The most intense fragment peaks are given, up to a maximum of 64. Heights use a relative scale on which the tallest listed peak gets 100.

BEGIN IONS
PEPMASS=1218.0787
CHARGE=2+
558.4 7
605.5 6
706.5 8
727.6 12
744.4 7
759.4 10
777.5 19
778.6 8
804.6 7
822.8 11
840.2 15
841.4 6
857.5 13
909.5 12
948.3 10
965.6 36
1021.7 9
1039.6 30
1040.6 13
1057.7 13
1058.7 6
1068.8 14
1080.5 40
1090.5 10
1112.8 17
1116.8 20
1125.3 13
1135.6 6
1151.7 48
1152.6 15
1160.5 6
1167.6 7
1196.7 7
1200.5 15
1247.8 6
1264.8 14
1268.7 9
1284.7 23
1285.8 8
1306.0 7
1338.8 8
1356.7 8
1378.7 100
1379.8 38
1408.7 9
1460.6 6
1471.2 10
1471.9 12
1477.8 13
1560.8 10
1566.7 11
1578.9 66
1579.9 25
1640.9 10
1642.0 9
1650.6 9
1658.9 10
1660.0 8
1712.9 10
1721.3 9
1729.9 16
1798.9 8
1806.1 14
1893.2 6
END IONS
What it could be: {"DALENSNITVNIADGMATGQTSGR": 0.99}
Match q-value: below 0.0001
Neutral mass: 2434.143 Da
Matched peaks:
605.5  y6
706.5  y7
727.6  b7-NH3
744.4  b7
759.4  y8-H2O
777.5  y8
778.6  y8 iso1
857.5  b8
965.6  y10
1039.6  b10-H2O
1057.7  b10
1058.7  b10 iso1
1068.8  y21^2
1080.5  y11
1125.3  y22^2
1151.7  y12
1152.6  y12 iso1
1247.8  y13-NH3
1264.8  y13
1284.7  b12
1285.8  b12 iso1
1338.8  b13-NH3
1378.7  y14
1379.8  y14 iso1
1477.8  y15
1560.8  y16-H2O
1578.9  y16
1579.9  y16 iso1
1640.9  b16-H2O
1642.0  b16-H2O iso1
1658.9  b16
1660.0  b16 iso1
1712.9  b17-NH3
1729.9  b17
1806.1  y18
1893.2  y19

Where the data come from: Species in the dataset: Bathymodiolus thermophilus and Bathymodiolus azoricus. Sample details: material: gill tissue. Enzyme: trypsin. Fragments were measured at unit resolution, so match them within 0.5 m/z.